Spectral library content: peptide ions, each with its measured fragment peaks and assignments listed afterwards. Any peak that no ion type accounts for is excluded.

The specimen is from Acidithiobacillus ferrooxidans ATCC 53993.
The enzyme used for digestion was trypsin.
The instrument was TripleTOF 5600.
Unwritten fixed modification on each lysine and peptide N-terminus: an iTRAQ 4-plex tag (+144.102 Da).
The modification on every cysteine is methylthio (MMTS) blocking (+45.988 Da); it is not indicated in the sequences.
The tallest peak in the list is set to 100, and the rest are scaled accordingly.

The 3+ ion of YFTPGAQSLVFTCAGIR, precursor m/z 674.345
120.08 68 immonium F
136.07 27 immonium Y
145.11 46 whole tag
175.12 55 y1
416.26 33 y4
455.24 53 b2
538.27 58 b3-18
556.29 79 b3
666.31 46 y6
710.36 98 b5
781.39 42 b6
813.38 100 y7
912.45 76 y8
1112.54 40 y10
How sure: 99%

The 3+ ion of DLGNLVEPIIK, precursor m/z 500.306
102.05 2 immonium E
211.14 3 int PI
260.14 22 b1
291.21 58 y1
372.24 2 y5^2+
373.22 9 b2
404.30 50 y2
430.24 16 b3
517.39 13 y3
526.28 1 b4-18
544.28 100 b4
614.44 2 y4
629.38 13 a5
657.37 36 b5
725.47 8 y5-18
743.49 3 y5
756.44 6 b6
885.48 2 b7
How sure: 99%

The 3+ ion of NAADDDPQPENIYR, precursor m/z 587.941
145.11 21 whole tag
175.12 17 y1
259.15 14 b1
330.19 21 b2
401.23 14 b3
516.26 41 b4
565.31 35 y4
694.37 19 y5
746.31 96 b6
774.39 21 y6-17
791.42 100 y6
902.45 29 y7-17
How sure: 99%

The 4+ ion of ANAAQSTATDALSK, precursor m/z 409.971
101.07 10 immonium Q
216.15 23 b1
291.22 100 y1
302.20 12 a2
330.19 38 b2
373.23 31 a3
378.25 99 y2
401.23 100 b3
472.26 54 b4
491.32 16 y3
562.36 17 y4
600.32 27 b5
669.35 14 b6-18
How sure: 99%

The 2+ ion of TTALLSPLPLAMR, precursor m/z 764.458
145.11 29 whole tag
175.12 27 y1
329.20 21 b2-18
418.24 54 b3
531.32 71 b4
570.30 21 y5-17
797.48 56 y7
884.50 100 y8
997.58 70 y9
1110.69 38 y10
1282.74 34 y12
1527.90 39 p
How sure: 99%

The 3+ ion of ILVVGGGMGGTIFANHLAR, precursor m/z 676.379
104.05 10 immonium M
110.07 10 immonium H
120.08 10 immonium F
145.11 19 whole tag
175.12 11 y1
223.15 5 int HL-28
230.20 8 a1
246.16 10 y2
251.15 7 int HL
252.11 10 int NH
258.19 24 b1
323.14 13 int ANH
359.23 12 y3
371.27 59 b2
442.35 20 a3
470.34 99 b3
479.27 10 y4-17
496.30 23 y4
569.41 36 b4
593.31 7 y5-17
610.34 26 y5
626.43 15 b5
664.34 9 y6-17
681.37 53 y6
683.45 17 b6
740.47 68 b7
811.42 13 y7-17
828.44 100 y7
871.52 11 b8
924.51 5 y8-17
928.53 9 b9
941.53 29 y8
985.55 8 b10
1042.58 14 y9
1068.59 10 b11-18
1086.61 6 b11
1099.60 13 y10
1139.60 5 y11-17
1156.62 31 y11
1287.67 4 y12
1458.72 8 y15
How sure: 99%